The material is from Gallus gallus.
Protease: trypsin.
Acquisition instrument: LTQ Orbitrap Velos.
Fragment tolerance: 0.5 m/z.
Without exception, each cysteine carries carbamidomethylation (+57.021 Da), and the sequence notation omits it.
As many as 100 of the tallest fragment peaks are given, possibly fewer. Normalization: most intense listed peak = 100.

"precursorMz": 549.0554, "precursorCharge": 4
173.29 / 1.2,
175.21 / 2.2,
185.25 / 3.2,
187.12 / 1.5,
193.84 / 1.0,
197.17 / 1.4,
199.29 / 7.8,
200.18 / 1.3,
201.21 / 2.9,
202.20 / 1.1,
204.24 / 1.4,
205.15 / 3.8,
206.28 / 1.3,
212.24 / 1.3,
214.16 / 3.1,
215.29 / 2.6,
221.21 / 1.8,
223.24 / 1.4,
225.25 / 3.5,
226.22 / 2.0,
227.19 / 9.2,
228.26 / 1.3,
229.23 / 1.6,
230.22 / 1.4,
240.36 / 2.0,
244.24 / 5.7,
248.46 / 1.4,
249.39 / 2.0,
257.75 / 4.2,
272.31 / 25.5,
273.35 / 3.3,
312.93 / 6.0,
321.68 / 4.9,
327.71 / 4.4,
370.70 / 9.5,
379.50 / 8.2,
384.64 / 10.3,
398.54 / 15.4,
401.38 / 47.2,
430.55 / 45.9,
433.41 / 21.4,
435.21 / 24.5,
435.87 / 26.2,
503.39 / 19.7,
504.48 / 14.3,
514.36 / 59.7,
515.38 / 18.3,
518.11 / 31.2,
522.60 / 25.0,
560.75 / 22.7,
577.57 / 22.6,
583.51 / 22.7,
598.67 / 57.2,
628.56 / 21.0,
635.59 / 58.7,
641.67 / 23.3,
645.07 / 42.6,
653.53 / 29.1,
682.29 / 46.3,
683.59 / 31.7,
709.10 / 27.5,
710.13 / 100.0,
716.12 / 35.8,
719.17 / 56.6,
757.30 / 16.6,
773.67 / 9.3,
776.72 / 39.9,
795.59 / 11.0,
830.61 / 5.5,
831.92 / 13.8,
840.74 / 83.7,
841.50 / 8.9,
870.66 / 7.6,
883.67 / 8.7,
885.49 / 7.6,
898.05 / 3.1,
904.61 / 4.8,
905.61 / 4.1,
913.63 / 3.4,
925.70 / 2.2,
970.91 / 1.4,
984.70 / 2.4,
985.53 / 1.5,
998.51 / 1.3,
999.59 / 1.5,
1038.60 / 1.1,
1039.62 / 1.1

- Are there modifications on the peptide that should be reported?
  No reportable modification.

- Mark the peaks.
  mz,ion
175.21,y1 +R
272.31,y2 +P
401.38,y3 +E
514.36,y4 +L
257.75,y4 2+
757.30,y6 +DQ
379.50,y6 2+
682.29,b6
795.59,b7 +L
398.54,b7 2+
683.59,b12 2+
719.17,b13 2+ +A
776.72,b14 2+ +D
518.11,b14 3+
840.74,b15 2+ +Q
598.67,b16 3+ +L
641.67,b17 3+ +E
710.13,b13-H2O 2+
515.38,y4 M+1

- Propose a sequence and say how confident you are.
  IDRLALLNEKQAADQLEPR
Certainty: 0.99

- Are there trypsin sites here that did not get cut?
  After R3 and K10; 2 in total.

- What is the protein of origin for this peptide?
  Nuclear mitotic apparatus protein 1 (NUMA1, A0A8V0XFM5), residues 472 to 490 (not unique: other genes encoding it, 1).

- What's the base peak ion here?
  m/z 710.13, ion b13-H2O 2+, the first 13 residues (IDRLALLNEKQAA), charge 2+ after loss of water.

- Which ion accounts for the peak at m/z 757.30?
  That's y6 at m/z 757.30, in other words the last 6 residues (DQLEPR), charge 1+.